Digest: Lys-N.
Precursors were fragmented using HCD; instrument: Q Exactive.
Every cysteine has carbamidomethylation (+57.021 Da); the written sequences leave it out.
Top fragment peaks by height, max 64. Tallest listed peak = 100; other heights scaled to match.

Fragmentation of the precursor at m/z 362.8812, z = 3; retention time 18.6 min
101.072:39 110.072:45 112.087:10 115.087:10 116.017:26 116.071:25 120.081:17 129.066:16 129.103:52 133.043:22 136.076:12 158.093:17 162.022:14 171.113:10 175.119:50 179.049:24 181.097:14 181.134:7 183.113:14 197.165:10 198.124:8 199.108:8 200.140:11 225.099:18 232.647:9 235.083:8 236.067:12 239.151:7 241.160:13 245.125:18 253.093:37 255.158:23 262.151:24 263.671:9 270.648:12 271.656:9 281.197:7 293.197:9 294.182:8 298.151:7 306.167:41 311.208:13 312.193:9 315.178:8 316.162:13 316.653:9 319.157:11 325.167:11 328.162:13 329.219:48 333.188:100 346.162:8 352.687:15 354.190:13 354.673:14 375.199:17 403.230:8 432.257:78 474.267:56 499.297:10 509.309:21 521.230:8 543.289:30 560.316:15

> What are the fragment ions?
175.119 = y1; 262.151 = y2; 333.188 = y3; 432.257 = y4; 560.316 = y5; 329.219 = b3; 158.093 = y1-NH3; 245.125 = y2-NH3; 315.178 = y3-H2O; 316.162 = y3-NH3; 543.289 = y5-NH3; 271.656 = y5-H2O++; 198.124 = b2-H2O; 199.108 = b2-NH3; 311.208 = b3-H2O; 312.193 = b3-NH3; 509.309 = b5-H2O; 255.158 = b5-H2O++; 101.072 = Q immonium; 112.087 = R-NH3 immonium

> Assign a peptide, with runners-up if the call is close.
#1 KSLPTQVASR (confidence 0.99)

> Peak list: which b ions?
b3.

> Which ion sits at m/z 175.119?
The signal at m/z 175.119 is annotated y1: the last residue (R), charge 1+.